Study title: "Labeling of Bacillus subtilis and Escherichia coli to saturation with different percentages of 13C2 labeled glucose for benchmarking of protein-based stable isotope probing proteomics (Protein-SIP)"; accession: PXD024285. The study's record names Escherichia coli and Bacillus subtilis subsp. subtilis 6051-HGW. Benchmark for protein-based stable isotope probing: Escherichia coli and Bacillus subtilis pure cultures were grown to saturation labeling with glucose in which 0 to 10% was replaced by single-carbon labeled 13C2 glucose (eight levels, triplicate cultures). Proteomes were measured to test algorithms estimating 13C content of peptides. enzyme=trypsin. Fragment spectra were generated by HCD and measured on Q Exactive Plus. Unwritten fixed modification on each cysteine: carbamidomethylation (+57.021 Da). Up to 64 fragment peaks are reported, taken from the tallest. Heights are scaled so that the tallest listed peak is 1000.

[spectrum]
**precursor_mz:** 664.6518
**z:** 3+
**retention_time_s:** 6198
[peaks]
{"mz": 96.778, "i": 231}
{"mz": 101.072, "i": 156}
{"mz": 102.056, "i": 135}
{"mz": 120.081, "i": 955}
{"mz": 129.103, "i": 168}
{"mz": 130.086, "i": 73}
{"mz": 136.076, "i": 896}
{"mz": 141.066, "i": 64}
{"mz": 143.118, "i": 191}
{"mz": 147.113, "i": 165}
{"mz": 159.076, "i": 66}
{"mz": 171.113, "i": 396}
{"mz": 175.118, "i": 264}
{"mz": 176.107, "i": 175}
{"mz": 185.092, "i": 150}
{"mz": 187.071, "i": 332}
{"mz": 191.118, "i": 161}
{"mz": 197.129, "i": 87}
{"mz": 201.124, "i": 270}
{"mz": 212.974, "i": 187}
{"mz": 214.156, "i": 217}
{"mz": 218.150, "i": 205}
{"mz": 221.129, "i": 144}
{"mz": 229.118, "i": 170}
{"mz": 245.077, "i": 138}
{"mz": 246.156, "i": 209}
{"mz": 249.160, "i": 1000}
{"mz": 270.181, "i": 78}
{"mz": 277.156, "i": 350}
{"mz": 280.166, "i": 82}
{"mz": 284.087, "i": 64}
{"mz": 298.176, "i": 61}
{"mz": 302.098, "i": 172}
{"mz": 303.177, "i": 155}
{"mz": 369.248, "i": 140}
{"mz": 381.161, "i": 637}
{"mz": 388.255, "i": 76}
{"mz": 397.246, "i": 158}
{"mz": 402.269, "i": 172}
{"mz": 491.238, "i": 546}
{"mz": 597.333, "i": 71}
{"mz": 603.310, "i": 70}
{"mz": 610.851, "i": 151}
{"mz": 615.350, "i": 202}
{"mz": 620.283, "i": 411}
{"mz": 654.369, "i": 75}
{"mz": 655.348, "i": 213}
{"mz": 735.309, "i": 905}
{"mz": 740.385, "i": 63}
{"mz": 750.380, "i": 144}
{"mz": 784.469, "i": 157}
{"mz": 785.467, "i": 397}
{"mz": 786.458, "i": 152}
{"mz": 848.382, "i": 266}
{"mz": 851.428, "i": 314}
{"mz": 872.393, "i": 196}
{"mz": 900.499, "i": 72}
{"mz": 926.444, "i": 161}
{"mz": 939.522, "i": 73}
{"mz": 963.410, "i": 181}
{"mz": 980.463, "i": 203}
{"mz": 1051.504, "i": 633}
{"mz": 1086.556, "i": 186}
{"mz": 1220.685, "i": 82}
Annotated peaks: y1 = 175.118, y2 = 303.177, y4 = 491.238, y5 = 620.283, y6 = 735.309, y7 = 848.382, y8 = 963.410, b6 = 615.350, b6-H2O = 597.333, a2 = 191.118, int(PSL-H2O) = 280.166, int(PSL) = 298.176, int(DAD) = 302.098, int(PSLV) = 397.246, immonium Q = 101.072, immonium E = 102.056, immonium F = 120.081
Best candidate: FAPSLVVEDADIDEGMQR
Conf.: 90%
Backbone bonds with an ion: 8 of 17
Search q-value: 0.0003
Protein: Acetylornithine/succinyldiaminopimelate aminotransferase (argD, Q8X4S6)
Neutral mass: 1990.934 Da
Residues whose order the peaks leave open: F1-V6, V7-A10, G15-M16